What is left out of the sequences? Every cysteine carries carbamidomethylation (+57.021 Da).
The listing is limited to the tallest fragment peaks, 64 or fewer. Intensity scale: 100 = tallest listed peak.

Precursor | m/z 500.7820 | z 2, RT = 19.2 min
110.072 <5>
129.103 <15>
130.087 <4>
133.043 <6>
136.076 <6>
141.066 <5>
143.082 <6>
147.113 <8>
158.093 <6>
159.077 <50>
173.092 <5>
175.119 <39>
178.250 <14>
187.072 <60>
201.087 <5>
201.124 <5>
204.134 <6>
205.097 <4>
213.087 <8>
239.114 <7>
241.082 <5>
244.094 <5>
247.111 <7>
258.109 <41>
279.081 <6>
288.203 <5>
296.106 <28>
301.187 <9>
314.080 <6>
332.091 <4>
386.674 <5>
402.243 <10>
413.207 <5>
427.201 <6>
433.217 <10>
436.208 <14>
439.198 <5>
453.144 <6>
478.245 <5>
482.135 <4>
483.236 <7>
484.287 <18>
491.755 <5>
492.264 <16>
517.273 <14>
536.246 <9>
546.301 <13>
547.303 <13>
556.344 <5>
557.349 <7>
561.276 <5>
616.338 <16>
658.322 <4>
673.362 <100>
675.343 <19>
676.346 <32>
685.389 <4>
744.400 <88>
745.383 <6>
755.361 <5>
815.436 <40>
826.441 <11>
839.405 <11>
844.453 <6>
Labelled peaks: nothing assigned
Best hit: no reliable match
Neutral mass: 999.549 Da
A peptide near this m/z would explain some peaks: DAAAGDVQVR/2 at m/z 501.25, with y1 175.119, b2 187.072, b3 258.109, y3 402.243, y5 616.338, y6 673.362, y7 744.400, y8 815.436

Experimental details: This one is from Moorella thermoacetica ATCC 39073. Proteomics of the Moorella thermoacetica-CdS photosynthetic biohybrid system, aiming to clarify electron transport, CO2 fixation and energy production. Recorded for this sample: strain: ATCC 39073. Proteins were proteolysed with trypsin. Fragmentation was carried out by HCD, with Orbitrap Fusion Lumos as the instrument.